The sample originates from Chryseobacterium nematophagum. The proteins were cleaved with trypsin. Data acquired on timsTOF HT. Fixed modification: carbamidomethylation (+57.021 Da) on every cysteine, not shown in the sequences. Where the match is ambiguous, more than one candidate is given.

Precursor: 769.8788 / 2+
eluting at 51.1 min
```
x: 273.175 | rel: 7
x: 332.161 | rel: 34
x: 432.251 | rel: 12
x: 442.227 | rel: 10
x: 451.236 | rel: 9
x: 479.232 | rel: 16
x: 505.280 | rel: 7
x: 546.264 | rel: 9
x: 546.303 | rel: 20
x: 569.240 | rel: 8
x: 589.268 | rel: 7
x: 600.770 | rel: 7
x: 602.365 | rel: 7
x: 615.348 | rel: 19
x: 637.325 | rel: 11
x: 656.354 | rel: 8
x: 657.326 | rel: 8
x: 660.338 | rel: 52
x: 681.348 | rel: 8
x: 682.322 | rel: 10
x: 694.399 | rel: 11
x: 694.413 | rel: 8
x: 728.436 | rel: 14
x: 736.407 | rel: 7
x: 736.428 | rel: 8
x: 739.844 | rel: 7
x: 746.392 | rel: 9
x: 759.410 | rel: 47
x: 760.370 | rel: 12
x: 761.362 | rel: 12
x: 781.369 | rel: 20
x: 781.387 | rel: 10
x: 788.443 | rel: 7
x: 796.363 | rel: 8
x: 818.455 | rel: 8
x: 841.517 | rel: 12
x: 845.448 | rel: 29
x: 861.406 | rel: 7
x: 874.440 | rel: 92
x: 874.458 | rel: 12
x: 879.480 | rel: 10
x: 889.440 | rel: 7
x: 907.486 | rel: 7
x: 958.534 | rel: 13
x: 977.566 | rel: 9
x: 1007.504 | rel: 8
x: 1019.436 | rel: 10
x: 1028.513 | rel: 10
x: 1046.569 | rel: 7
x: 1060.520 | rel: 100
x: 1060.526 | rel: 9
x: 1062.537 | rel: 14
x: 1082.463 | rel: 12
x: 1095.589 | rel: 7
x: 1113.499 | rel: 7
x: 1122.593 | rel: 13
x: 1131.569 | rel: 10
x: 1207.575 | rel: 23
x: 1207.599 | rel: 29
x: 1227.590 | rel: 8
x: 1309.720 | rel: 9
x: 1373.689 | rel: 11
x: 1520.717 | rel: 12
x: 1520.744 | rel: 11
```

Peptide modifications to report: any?
Negative.

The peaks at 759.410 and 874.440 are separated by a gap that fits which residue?
Observed difference: 115.030. Matching residue: aspartate (D). Residue mass: 115.027.

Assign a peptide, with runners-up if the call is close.
1. SMLFWDVNNGISR [high]

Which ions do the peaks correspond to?
y4: 432.251
y5: 546.303
y6: 660.338
y7: 759.410
y8: 874.440
y9: 1060.520
y10: 1207.575
b3: 332.161
b4: 479.232
b7-18: 861.406
a4: 451.236
precursor-17^2: 761.362

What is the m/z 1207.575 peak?
The ion y10 gives the peak at m/z 1207.575; it corresponds to the last 10 residues (FWDVNNGISR), charge 1+.

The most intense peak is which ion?
At m/z 1060.520 the ion is y9, which denotes the last 9 residues (WDVNNGISR), charge 1+.

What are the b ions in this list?
b3 and b4.

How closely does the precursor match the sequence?
The calculated m/z equals 769.8747; accordingly, the error equals +5.4 ppm.